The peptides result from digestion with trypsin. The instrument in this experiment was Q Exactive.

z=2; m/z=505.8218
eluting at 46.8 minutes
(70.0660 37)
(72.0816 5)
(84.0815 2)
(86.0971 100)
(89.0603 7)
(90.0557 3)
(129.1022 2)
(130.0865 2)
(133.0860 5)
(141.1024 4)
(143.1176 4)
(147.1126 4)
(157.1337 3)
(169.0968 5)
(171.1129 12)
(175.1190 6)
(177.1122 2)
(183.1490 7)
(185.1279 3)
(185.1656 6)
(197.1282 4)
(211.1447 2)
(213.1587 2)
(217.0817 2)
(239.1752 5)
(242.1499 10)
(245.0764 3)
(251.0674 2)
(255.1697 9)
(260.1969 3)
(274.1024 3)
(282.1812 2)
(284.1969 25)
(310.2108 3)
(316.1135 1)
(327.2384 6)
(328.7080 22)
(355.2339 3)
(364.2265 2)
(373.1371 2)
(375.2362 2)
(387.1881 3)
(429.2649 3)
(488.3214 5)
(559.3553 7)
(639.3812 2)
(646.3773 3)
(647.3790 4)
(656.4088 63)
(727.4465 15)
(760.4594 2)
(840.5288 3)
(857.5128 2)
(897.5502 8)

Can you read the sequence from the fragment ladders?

The precursor ion at m/z 505.8218 carries charge 2+, so its neutral mass is 1009.629 Da.

Series: y; read from: C-terminus; start: water plus a proton (19.018):
y1 175.1190: +156.1012 = R
y3 375.2362: +200.1172 = perhaps L/I + S, or T + V (order unknown)
y4 488.3214: +113.0852 = L/I
y5 559.3553: +71.0339 = A
y6 656.4088: +97.0535 = P
y7 727.4465: +71.0377 = A
y8 840.5288: +113.0823 = L/I
y9 897.5502: +57.0214 = G
Remainder from the last y ion to MH+: 113.09 = L/I

Take a proton (1.007) as the start and read the b series from the N-terminus:
b2 171.1129: +170.1056 = perhaps A + V, or G + L/I (order unknown)
b3 284.1969: +113.0840 = L/I
b4 355.2339: +71.0370 = A

Sequence with mass gaps: LGLAPAL[200.1172 Da]R. L = Leu or Ile.

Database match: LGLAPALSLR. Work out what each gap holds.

200.1172 = SL (calculated 200.116)
The whole peptide comes to 1009.628 Da, against 1009.629 measured.

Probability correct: 0.99
Peak labels: 70.0660: immonium P; 86.0971: immonium L/I; 141.1024: AP-CO internal; 143.1176: a2; 157.1337: LA-CO internal; 169.0968: AP internal; 171.1129: b2; 175.1190: y1; 185.1279: LA internal; 242.1499: GLA internal; 282.1812: LAP internal; 284.1969: b3; 327.2384: a4; 328.7080: y6 2+; 355.2339: b4; 364.2265: y7 2+; 375.2362: y3; 488.3214: y4; 559.3553: y5; 639.3812: y6-NH3; 656.4088: y6; 727.4465: y7; 840.5288: y8; 897.5502: y9